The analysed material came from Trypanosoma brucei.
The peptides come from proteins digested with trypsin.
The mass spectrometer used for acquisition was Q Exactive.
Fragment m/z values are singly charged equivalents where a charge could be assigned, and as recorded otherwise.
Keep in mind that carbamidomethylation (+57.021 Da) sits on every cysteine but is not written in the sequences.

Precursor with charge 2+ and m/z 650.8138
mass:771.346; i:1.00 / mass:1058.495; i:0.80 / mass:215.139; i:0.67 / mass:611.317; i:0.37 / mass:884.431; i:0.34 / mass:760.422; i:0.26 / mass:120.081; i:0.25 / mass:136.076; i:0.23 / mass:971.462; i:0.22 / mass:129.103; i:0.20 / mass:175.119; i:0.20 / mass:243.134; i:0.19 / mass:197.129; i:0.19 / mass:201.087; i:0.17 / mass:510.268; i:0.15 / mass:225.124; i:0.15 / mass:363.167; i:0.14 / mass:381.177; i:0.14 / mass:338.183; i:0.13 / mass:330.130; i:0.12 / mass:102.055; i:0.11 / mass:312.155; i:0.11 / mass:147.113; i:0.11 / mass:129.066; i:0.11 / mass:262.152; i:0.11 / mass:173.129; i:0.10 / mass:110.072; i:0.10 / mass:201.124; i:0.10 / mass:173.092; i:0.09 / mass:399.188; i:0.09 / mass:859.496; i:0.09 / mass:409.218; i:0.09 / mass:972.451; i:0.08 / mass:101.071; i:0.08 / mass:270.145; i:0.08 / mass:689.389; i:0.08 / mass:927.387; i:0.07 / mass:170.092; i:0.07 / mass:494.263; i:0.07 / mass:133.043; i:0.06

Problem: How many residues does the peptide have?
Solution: 11 residues.

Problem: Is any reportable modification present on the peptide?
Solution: No modification to report.

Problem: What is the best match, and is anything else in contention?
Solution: ELSSLCTTFSR
Match probability: 0.99
Lower-ranked matches: none in contention

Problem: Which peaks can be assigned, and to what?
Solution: y1+ at 175.119, y2+ at 262.152, y3+ at 409.218, y4+ at 510.268, y5+ at 611.317, y6+ at 771.346, y7+ at 884.431, y8+ at 971.462, y9+ at 1058.495, b2+ at 243.134, b2-H2O+ at 225.124, b3-H2O+ at 312.155, b4-H2O+ at 399.188, a1+ at 102.055, a2+ at 215.139, int(LS-CO) at 173.129, int(LS) at 201.124, imm F at 120.081, imm C(cam) at 133.043

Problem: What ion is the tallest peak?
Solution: m/z 771.346 is y6+: the last 6 residues (CTTFSR), charge 1+.

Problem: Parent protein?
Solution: Thimet oligopeptidase A, putative (Tb07.8P12.250, Q57U35), residues 170 to 180.

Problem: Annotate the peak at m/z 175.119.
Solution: Identity of m/z 175.119: y1+ - the last residue (R), charge 1+.

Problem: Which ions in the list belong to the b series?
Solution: b2.